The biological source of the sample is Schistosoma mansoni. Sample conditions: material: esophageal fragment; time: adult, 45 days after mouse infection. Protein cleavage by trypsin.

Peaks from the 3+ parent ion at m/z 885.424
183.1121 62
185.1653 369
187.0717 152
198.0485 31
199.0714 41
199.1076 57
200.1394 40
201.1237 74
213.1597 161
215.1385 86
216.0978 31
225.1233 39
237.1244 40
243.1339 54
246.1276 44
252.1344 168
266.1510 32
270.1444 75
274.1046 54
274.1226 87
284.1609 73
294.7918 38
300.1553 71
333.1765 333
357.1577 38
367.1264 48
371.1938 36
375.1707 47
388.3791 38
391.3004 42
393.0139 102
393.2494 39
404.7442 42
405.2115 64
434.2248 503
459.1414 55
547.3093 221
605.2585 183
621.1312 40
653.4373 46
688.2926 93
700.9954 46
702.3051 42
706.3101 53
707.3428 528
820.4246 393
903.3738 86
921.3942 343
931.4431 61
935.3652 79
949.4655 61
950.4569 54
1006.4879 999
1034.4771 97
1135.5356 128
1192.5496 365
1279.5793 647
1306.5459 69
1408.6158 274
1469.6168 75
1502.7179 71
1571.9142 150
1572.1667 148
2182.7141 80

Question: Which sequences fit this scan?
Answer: LVPTAYGDTSQLESGEGELC(+57.02)ITGEK
Posterior probability: 99%

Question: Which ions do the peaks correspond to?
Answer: y3 (333.1765), y4 (434.2248), y5 (547.3093), y6 (707.3428), y7 (820.4246), y8 (949.4655), y9 (1006.4879), y10 (1135.5356), y11 (1192.5496), y12 (1279.5793), y13 (1408.6158), b2 (213.1597), b4-H2O (393.2494), a2 (185.1653), GE internal (187.0717), PT internal (199.1076), IT internal (215.1385), SQ internal (216.0978), LE-H2O internal (225.1233), LE internal (243.1339), LC(+57.02)-CO internal (246.1276), PTA-H2O internal (252.1344), PTA internal (270.1444), GDT internal (274.1046), LC(+57.02) internal (274.1226), GEL internal (300.1553), C(+57.02)IT-H2O internal (357.1577), QLE internal (371.1938), C(+57.02)IT internal (375.1707), PTAYGD internal (605.2585)

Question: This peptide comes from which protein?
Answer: cysteine--tRNA ligase (A0A3Q0KSS9), residues 302 to 326; number of other genes with the same peptide: 1.

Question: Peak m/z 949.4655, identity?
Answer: What appears at m/z 949.4655 is y8, namely the last 8 residues (ELCITGEK), charge 1+.

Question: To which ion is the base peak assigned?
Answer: Peak at m/z 1006.4879, assigned y9: the last 9 residues (GELCITGEK), charge 1+.

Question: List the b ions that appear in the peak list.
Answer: b2.